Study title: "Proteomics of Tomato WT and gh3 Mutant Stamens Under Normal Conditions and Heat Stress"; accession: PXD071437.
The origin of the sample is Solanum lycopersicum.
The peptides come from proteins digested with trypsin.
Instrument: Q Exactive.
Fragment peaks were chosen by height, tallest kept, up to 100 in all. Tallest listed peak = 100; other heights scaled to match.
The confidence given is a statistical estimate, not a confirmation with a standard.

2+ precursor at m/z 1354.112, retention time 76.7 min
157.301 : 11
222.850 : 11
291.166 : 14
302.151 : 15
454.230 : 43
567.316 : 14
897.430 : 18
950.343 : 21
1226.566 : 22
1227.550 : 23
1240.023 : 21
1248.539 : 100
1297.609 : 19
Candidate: VIPGFMC[Carbamidomethyl]QGGDFTAGNGTGGESIYGSK
Certainty: 60%
Precursor neutral mass: 2706.209 Da
Fragment annotation:
ion	m/z
y3	291.166
int. PGF	302.151
y4	454.230
y5	567.316
y9	897.430
y13	1226.566
y14	1297.609